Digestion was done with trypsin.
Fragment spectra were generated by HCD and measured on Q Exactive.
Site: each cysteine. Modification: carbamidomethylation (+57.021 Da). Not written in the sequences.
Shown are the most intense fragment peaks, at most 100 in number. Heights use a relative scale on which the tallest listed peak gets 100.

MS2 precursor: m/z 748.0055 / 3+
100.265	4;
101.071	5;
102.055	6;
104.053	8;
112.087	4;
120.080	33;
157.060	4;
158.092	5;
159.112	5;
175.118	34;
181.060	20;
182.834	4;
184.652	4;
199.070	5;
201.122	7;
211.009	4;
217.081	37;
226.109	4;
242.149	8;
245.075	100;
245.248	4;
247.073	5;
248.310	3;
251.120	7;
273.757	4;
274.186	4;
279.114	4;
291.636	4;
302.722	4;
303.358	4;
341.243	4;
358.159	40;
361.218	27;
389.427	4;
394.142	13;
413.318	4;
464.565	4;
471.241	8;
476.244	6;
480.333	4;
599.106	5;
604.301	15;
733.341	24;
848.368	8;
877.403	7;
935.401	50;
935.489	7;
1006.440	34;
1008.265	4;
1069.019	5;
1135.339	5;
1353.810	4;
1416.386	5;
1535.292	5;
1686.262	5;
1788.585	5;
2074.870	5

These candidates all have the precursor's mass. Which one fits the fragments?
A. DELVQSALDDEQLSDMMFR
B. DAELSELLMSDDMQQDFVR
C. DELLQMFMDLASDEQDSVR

Answer: C (DELLQMFMDLASDEQDSVR).

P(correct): 99%
Ions assigned: 101.07: Q immonium; 102.06: E immonium; 104.05: M immonium; 112.09: R-NH3 immonium; 120.08: F immonium; 158.09: y1-NH3; 175.12: y1; 217.08: a2; 242.15: int LQ; 245.08: b2; 247.07: int MD; 251.12: int MF-CO; 274.19: y2; 279.11: int MF; 358.16: b3; 361.22: y3; 394.14: int FMD; 471.24: b4; 476.24: y4; 604.30: y5; 733.34: y6; 848.37: y7; 877.40: b7; 935.40: y8; 1006.44: y9